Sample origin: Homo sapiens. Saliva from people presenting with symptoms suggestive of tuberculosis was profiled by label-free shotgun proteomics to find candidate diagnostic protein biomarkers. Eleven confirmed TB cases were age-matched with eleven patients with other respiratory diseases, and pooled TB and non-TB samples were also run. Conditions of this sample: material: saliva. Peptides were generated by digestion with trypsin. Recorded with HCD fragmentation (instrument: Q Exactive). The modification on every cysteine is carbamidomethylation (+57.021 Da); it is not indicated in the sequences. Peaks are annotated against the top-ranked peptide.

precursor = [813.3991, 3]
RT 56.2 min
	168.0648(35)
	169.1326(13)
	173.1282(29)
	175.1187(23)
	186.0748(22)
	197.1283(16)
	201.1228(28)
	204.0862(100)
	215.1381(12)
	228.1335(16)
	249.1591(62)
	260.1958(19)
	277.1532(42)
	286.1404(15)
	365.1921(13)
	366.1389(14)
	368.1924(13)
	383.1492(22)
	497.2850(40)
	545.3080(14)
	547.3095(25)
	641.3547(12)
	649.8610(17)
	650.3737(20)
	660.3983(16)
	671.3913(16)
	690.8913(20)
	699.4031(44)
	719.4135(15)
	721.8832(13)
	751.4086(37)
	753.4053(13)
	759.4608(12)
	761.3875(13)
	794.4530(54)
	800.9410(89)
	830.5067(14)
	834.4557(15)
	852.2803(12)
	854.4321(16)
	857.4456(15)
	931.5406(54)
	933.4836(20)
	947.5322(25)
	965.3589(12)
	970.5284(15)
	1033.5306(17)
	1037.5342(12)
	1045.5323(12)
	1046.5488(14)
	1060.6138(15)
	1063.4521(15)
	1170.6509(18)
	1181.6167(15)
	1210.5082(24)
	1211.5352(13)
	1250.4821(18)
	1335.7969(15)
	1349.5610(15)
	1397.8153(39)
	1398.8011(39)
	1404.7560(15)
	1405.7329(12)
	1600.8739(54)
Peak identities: y2 = 260.20 | y5 = 547.31 | y6 = 660.40 | y7 = 759.46 | y8 = 830.51 | y9 = 931.54 | y13++ = 649.86 | b2 = 197.13 | b4 = 368.19 | y13-NH3++ = 641.35 | b9-NH3 = 834.46 | a2 = 169.13 | ox HexNAc-2H2O = 168.06 | ox HexNAc-H2O = 186.07 | ox HexNAc = 204.09 | ox HexHexNAc = 366.14 | Y0++ = 699.40 | Y1++ = 800.94 | Y0 = 1397.82 | Y1 = 1600.87 | int VT-CO = 173.13 | int VT = 201.12 | int TL = 215.14
Proposed peptides: {"VPGNVTAVLGETLK with an N-glycan of about 1038 Da, composition not settled, taking the precursor as the M+2 isotope peak": "90%"}
Observed mass: 2437.175 Da